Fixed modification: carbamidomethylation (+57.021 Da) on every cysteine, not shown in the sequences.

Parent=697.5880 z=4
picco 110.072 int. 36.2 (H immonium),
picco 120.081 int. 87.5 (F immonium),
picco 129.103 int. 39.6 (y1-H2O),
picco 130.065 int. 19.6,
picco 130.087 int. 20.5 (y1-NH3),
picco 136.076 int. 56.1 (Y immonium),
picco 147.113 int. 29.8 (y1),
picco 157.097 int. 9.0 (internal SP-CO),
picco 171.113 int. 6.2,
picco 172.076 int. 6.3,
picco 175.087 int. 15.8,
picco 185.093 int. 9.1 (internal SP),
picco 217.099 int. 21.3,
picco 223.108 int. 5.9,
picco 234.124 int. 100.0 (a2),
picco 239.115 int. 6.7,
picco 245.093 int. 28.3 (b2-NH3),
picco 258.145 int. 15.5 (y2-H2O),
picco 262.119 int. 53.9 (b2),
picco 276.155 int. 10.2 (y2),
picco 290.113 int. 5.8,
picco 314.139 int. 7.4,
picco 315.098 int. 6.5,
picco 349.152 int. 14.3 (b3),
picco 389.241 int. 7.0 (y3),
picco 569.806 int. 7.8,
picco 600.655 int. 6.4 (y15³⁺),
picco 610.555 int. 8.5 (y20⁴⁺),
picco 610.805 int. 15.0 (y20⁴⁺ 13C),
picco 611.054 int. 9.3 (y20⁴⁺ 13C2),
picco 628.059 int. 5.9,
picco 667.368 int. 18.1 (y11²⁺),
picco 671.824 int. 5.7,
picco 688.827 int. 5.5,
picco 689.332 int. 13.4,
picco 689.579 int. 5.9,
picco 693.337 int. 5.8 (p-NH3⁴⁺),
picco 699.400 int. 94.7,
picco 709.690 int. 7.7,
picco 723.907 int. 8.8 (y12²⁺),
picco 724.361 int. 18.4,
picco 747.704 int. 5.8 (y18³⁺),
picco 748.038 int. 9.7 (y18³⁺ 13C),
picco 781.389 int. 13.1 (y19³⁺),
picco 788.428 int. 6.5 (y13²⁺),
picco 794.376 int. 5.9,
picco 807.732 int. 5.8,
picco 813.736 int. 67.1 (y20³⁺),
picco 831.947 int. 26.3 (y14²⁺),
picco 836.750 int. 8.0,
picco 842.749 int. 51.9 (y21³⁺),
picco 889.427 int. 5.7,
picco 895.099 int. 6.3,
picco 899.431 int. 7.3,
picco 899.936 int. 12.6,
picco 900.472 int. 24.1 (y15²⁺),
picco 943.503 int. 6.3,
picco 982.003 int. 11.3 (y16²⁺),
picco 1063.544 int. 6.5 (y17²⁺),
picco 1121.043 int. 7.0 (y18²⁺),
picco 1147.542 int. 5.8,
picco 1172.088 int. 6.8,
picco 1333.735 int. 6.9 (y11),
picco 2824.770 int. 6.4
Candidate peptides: {"NFSPTDYYHSEIPNTRPHEILEK": "confident"}
Chemical formula: C125H183N33O40
Protein: Histone-lysine N-methyltransferase NSD3 (NSD3, Q9BZ95)
Organism: Homo sapiens
Order not shown by the fragments: N1-F2, P13-I20

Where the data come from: The sample under study is from Homo sapiens. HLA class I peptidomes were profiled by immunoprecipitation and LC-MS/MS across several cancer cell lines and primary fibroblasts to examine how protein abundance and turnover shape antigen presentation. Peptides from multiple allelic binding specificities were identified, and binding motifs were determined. The sample: material: cells; extract: HLA class I bound peptides (immunoprecipitation); fraction: SCX fraction 3. Fragmentation by HCD.